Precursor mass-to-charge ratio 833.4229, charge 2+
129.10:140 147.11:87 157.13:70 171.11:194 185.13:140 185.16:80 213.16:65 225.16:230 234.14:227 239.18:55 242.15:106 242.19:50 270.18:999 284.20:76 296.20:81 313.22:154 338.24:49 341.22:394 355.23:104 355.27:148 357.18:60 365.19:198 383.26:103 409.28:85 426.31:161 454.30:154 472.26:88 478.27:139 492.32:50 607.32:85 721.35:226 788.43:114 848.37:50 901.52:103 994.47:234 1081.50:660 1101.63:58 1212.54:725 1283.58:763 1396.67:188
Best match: LGVLAMSC[+57.0215]INELMSK (0.99)
Monoisotopic mass: 1664.8300 Da
Error: +0.8 ppm
Species: Homo sapiens
Precursor neutral mass: 1664.831 Da
Peak labels:
270.18  b3
1283.58  y11
1212.54  y10
1081.50  y9
341.22  internal GVLA
994.47  y8
234.14  y2
721.35  y6
365.19  y3
171.11  b2
1396.67  y12
426.31  a5
454.30  b5
355.27  a4
129.10  y1-H2O
185.13  internal LA
478.27  y4
383.26  b4
147.11  y1
607.32  y5
185.16  internal VL-CO
284.20  internal VLA
157.13  internal LA-CO
213.16  internal VL
357.18  internal INE
242.19  a3

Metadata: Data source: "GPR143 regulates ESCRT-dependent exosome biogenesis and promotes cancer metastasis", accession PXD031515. Sample: Homo sapiens. Acquisition was done on Q Exactive.